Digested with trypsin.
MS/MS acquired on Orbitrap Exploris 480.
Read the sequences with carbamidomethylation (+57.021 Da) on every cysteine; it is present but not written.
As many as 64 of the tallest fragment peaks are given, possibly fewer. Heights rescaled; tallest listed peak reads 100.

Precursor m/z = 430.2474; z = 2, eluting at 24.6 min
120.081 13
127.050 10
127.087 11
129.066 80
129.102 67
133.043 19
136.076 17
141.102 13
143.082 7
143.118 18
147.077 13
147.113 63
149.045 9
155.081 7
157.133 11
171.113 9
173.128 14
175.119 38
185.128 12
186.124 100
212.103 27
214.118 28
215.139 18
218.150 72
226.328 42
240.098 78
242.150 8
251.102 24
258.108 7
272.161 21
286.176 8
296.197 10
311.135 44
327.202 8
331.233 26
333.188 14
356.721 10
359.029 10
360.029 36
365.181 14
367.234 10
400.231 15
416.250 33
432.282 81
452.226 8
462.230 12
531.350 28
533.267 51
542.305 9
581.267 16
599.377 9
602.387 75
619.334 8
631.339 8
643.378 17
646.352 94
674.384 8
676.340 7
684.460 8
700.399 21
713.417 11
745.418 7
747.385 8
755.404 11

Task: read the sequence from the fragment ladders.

With a charge of 2+, the precursor at m/z 430.2474 amounts to 858.480 Da as a neutral molecule.

From a start of water plus a proton (19.018), the y ions read from the C-terminal end:
y1 147.113: +128.095 = K
y2 218.150: +71.037 = A
y3 331.233: +113.083 = L/I
y4 432.282: +101.049 = T
y5 531.350: +99.068 = V
y6 602.387: +71.037 = A
From the last y ion up to MH+: 257.10 = a gap (could be A + W, or C(+57.02) + P, or E + Q, in either order)

These singly charged ions give only part of the sequence: [gap 257.10]AVTLAK. L = Leu or Ile.

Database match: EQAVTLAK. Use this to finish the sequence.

The gap of 257.10 is EQ, calculated 257.101.
Total: 858.481 Da calculated, 858.480 Da from the precursor.

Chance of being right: 99%
Annotation: 129.102 y(1)-H2O; 147.113 y(1); 218.150 y(2); 240.098 b(2)-H2O; 258.108 b(2); 272.161 int. AVT; 286.176 int. TLA; 311.135 b(3)-H2O; 331.233 y(3); 356.721 y(7)-H2O++; 432.282 y(4); 531.350 y(5); 602.387 y(6); 713.417 y(7)-NH3
Probably co-isolated: NVLAESAR, 2+, precursor 430.24. Ions: 175.119 y(1); 214.118 b(2); 327.202 b(3); 333.188 y(3); 462.230 y(4); 533.267 y(5); 646.352 y(6); 745.418 y(7)